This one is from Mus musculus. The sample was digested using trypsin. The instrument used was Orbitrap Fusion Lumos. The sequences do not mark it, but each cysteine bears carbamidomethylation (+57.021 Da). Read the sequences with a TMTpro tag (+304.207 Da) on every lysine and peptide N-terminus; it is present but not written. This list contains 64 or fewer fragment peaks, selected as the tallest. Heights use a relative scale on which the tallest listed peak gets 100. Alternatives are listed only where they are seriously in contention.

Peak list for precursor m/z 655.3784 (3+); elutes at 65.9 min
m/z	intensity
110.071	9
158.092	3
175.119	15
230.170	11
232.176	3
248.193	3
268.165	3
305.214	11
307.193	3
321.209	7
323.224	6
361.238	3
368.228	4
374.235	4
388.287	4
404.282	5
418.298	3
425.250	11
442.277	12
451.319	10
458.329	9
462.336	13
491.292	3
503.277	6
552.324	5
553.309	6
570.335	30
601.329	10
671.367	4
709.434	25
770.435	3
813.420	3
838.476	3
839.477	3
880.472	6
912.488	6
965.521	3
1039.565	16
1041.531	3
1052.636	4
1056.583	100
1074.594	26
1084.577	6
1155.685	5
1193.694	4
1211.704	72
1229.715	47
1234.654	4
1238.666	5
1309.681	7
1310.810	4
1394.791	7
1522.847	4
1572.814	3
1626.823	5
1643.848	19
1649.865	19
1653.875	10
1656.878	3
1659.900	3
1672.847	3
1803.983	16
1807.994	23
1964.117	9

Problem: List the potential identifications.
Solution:
- WKEVQDQPGLR	99%

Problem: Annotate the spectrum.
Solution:
mz,ion
175.119,y1
442.277,y4
570.335,y5
813.420,y7
912.488,y8
1041.531,y9
491.292,b1
1052.636,b3
1394.791,b6
1522.847,b7
158.092,y1-NH3
425.250,y4-NH3
553.309,y5-NH3
1659.900,b9-NH3
1964.117,precursor
305.214,tag ion

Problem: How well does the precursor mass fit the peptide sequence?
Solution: m/z calculated: 655.3785. Resulting error: -0.1 ppm.

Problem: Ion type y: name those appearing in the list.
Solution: y1, y4, y5, y7, y8 and y9.